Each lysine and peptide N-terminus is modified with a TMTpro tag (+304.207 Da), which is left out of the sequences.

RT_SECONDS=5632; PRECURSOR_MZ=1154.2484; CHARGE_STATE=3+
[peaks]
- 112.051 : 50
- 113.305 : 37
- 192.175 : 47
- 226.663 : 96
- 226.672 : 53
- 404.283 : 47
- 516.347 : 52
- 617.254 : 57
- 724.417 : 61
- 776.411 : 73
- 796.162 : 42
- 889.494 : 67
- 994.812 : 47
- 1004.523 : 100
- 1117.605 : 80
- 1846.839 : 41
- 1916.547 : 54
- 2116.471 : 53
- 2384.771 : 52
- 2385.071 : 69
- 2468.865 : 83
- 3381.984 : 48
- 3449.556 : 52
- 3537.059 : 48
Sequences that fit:
  VQEDIDINTDDELDAYIEDLITKGD (90%)
Monoisotopic mass: 3459.7278 Da | Intensity explained: 30% | Neutral mass: 3459.723 Da | Order not fixed by the main ion series: Q2-D4, N8-I21, T22-D25
Peak annotations: 724.417 (y4), 404.283 (b1 +V), 776.411 (b4 +QED), 889.494 (b5 +I), 1004.523 (b6 +D), 1117.605 (b7 +I)

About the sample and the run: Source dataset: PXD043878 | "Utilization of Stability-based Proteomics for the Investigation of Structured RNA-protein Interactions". The sample comes from Homo sapiens. The sample: strain: LNCaP; material: nuclear lysate. Digestion: trypsin. The spectra come from Orbitrap Exploris 480, and fragmentation was by HCD.